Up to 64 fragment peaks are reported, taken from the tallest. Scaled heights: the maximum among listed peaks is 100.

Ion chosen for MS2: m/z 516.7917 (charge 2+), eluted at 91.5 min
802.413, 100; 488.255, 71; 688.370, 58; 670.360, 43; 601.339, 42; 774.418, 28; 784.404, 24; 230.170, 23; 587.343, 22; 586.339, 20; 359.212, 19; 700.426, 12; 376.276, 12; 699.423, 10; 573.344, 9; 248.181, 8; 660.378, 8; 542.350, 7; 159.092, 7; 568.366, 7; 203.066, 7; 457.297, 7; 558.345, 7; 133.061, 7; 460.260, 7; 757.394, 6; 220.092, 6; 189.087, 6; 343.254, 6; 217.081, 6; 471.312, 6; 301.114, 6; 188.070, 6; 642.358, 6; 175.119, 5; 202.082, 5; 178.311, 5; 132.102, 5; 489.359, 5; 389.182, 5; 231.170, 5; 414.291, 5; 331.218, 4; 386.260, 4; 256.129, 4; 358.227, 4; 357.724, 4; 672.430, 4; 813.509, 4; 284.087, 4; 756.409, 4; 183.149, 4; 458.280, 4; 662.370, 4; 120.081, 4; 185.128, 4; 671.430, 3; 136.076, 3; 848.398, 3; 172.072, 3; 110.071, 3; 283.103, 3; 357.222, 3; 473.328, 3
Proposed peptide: (tmt)-EELSNVL (almost certain, 98%)
Monoisotopic mass: 1031.5702 Da
Precursor mass error: -1.3 ppm
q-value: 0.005
Protein match: Large ribosomal subunit protein eL36 (Rpl36, P47964)
Location: 88-94
Protein's organism: Mus musculus
Measured neutral mass: 1031.569 Da
Specificity: one end was not made by the enzyme
Assignments: y1 = 132.10; int. SN = 202.08; tag ion = 230.17; y2 = 231.17; a1 = 331.22; b1 = 359.21; a2 = 460.26; b2 = 488.26; a3 = 573.34; b3 = 601.34; a4 = 660.38; b4-H2O = 670.36; b4 = 688.37; a5 = 774.42; b5-H2O = 784.40; b5 = 802.41

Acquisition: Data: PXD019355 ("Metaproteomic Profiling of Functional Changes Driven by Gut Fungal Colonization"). Species: Mus musculus. Sample conditions: material: jejunal tissue. Proteins were subjected to digestion with trypsin. Acquisition: HCD on Orbitrap Fusion Lumos.